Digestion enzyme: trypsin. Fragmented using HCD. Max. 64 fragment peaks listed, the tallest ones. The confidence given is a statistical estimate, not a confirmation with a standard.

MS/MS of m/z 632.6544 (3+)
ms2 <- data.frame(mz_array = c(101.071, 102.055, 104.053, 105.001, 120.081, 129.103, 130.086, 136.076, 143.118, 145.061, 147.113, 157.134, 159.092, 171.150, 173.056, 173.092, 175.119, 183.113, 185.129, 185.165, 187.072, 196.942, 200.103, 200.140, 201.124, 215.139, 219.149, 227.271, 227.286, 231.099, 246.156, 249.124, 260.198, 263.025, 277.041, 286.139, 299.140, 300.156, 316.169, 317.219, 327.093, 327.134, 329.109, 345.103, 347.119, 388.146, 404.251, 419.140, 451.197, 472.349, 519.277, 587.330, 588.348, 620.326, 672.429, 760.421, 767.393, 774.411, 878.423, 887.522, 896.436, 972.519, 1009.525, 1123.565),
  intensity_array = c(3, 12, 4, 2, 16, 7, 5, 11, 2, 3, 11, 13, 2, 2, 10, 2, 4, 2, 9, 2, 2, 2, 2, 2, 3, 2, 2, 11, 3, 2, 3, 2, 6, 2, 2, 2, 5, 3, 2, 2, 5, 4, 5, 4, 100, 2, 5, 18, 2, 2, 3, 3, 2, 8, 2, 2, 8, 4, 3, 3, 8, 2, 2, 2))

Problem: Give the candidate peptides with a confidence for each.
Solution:
  ALMATEGVNIEFTDSGIK | 99%

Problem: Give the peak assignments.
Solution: 120.081 is F immonium, 157.134 is a2, 102.055 is E immonium, 147.113 is y1, 185.129 is b2, 767.393 is y7, 896.436 is y8, 620.326 is y6, 129.103 is y1-H2O, 260.198 is y2, 404.251 is y4, 130.086 is y1-NH3, 104.053 is M immonium, 878.423 is y8-H2O, 519.277 is y5, 286.139 is int(EGV), 316.169 is b3, 1009.525 is y9, 317.219 is y3, 1123.565 is y10